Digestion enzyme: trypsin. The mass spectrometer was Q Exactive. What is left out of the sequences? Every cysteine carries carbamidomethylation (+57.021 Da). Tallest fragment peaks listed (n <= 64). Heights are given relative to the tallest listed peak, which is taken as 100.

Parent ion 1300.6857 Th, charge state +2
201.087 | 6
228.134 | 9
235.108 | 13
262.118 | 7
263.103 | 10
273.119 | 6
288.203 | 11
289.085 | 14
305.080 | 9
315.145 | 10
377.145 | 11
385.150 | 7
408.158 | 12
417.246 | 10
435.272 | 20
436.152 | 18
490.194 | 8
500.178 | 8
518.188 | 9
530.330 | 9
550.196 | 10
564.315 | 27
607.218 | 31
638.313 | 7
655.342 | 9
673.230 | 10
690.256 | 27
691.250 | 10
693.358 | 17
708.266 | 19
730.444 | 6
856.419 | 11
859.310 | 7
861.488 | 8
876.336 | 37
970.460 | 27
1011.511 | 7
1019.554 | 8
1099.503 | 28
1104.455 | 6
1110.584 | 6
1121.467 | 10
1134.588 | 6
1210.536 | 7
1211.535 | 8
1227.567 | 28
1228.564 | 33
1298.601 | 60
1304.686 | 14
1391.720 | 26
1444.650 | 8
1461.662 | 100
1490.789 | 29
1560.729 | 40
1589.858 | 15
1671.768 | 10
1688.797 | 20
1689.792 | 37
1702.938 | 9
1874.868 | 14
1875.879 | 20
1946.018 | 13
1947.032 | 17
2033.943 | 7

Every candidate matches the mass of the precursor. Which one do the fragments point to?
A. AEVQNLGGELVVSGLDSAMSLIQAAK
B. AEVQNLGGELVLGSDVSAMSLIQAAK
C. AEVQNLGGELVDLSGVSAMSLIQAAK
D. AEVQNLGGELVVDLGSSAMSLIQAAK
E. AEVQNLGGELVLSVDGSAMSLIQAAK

Answer: A

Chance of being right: 99%
Fragment annotation: b2 at 201.087 | y4 at 417.246 | y5 at 530.330 | b6-NH3 at 638.313 | b6 at 655.342 | y7 at 730.444 | y8 at 861.488 | b10 at 1011.511 | y10 at 1019.554 | b11 at 1110.584 | y11 at 1134.588 | y13 at 1304.686 | y14 at 1391.720 | y15 at 1490.789 | y16 at 1589.858 | y17 at 1702.938 | y20 at 1946.018 | y20 13C at 1947.032